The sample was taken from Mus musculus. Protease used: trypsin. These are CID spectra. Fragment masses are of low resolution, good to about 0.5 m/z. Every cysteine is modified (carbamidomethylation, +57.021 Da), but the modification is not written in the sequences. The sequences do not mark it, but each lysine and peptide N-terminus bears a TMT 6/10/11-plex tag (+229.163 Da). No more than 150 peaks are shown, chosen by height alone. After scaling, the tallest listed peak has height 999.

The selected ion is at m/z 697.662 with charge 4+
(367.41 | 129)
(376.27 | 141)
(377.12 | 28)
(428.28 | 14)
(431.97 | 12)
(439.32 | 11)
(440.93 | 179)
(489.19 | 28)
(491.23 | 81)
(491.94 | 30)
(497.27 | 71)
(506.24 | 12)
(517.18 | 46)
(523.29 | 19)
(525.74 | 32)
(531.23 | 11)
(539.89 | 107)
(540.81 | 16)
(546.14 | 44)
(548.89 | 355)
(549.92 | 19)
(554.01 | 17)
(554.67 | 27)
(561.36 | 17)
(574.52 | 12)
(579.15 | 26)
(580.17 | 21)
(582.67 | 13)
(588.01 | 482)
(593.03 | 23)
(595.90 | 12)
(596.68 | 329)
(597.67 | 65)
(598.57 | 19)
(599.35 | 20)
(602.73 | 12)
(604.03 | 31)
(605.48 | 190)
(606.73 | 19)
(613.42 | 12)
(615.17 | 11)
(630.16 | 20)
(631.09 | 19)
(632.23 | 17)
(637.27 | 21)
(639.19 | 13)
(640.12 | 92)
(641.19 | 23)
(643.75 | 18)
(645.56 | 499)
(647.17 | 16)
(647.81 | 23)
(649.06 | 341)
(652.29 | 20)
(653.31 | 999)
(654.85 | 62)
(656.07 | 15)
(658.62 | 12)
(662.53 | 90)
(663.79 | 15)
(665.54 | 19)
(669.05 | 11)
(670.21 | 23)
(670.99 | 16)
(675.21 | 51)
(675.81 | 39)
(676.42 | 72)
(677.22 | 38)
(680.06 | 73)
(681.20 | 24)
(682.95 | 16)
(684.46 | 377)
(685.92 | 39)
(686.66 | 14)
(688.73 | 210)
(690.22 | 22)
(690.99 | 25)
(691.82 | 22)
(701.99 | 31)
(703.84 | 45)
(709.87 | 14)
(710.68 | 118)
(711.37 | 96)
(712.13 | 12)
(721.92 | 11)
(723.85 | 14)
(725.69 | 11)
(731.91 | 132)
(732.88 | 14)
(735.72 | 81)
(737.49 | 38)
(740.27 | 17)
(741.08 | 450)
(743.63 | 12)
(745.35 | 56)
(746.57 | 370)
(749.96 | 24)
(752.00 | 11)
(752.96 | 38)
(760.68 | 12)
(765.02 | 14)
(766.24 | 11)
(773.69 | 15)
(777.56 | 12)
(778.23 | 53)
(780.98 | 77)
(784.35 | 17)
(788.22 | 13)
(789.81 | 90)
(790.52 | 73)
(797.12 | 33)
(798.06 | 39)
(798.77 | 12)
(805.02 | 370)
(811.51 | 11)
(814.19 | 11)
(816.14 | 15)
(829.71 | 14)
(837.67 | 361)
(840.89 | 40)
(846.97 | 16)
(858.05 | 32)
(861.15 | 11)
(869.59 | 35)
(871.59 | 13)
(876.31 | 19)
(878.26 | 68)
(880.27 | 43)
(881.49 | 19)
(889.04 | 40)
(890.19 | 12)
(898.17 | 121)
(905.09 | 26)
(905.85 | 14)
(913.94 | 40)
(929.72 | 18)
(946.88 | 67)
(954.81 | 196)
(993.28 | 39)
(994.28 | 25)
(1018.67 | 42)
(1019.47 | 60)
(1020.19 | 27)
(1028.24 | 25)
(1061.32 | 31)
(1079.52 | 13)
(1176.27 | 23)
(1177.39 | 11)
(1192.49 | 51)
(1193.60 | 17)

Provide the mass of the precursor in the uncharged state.
With 1.00728 as the proton mass, (m/z − 1.00728) × 4 = 2786.619 Da.

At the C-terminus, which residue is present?
Lysine, symbol K.

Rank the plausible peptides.
LYSTWIGGSILASLDTFKK 0.99

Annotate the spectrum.
645.56 b10-H2O++, 741.08 y9++, 684.46 y8++, 746.57 b12++, 837.67 b14-H2O++, 548.89 y5++, 649.06 y7++, 954.81 y14++ or b16++, 605.48 y6++, 440.93 y3++ or b5++, 376.27 y1, 731.91 y9-H2O++, 367.41 y2++, 898.17 y13++, 710.68 b11++, 789.81 b13++, 491.23 y4++, 676.42 b4-H2O, 869.59 y12++, 377.12 y1 iso1

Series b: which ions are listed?
b11, b12 and b13.

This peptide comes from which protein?
Beta-centractin (Actr1b, Q8R5C5), residues 337 to 355 (shared; other genes: 1).

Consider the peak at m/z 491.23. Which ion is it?
m/z 491.23, ion y4++, the last 4 residues (TFKK), charge 2+.